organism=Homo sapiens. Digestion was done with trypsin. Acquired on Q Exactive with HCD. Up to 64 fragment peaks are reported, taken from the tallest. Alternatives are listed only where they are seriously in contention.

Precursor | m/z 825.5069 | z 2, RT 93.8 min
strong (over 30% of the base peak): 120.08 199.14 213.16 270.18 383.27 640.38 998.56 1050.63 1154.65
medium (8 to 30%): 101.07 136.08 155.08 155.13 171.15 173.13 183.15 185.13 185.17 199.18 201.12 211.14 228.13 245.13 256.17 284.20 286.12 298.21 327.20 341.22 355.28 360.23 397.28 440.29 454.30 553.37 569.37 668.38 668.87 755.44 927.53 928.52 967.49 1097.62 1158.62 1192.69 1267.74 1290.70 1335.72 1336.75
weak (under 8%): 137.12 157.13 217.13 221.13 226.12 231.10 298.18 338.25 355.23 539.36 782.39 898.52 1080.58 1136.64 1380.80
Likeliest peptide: VVALIGVATAADTLVTK(+8.01)
Chance of being right: 0.90
Next best: none
Share of listed intensity explained: 58%
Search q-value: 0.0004
Protein match: Palmitoyl-protein thioesterase ABHD10, mitochondrial (ABHD10, Q9NUJ1)
Residues: 169-185
Organism: Homo sapiens
Observed mass: 1648.999 Da
Order not fixed by the main ion series: T9-A10, A11-D12, T13-V15
Annotation:
- b3, 270.18
- y12, 1154.65
- b4, 383.27
- b2, 199.14
- y10, 998.56
- int LV, 213.16
- y9, 927.53
- y13, 1267.74
- int VT, 201.12
- int VAL, 284.20
- a2, 171.15
- int VALI, 397.28
- y7, 755.44
- y5, 569.37
- y2, 256.17
- int ALI, 298.21
- y11, 1097.62
- int AL, 185.13
- int LV-CO, 185.17
- int VT-CO, 173.13
- b6, 553.37
- int GVA, 228.13
- int IGVA, 341.22
- y1, 155.13
- int AL-CO, 157.13
- int ALIG, 355.23
- y1-H2O, 137.12
- y12-H2O, 1136.64